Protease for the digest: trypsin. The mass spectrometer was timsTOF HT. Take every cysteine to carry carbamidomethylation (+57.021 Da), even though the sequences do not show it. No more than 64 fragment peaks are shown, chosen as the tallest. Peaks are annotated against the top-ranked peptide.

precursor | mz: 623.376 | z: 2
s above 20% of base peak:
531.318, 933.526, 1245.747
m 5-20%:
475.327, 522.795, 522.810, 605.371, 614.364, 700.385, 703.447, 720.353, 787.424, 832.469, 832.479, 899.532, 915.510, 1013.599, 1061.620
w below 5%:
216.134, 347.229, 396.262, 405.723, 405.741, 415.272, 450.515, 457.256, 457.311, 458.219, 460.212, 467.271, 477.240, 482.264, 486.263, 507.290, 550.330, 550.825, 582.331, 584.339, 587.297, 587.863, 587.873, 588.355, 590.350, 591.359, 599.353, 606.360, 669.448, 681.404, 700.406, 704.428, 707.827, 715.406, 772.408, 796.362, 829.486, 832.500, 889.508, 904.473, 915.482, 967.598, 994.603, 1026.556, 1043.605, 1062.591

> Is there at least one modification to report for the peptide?
The answer is no.

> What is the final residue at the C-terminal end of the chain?
Residue: lysine (K).

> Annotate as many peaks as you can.
347.23	y3 +LSK
475.33	y4 +K
590.35	y5 +D
703.45	y6 +I
832.48	y7 +E
933.53	y8 +T
467.27	y8(2+)
1061.62	y9 +K
531.32	y9(2+)
587.86	y10(2+) +L
899.53	b8
550.33	b10(2+) +LS
216.13	y2-18
457.31	y4-18
915.51	y8-18
1043.61	y9-18
522.80	y9-17(2+)
396.26	b4-18
994.60	b9-18
614.36	precursor-18(2+)
1245.75	precursor
486.26	int. EIDK

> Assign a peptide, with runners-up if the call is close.
ALKTEIDKLSK
Confidence: 99%

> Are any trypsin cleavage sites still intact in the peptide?
2, on the C-terminal side of K3 and K8.

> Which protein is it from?
TlpA family protein disulfide reductase (D1632_04710, A0A3M7LEG8), residues 147 to 157; the same sequence is also encoded elsewhere (other genes: 1).

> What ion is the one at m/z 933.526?
That's y8 at m/z 933.526, in other words the last 8 residues (TEIDKLSK), charge 1+.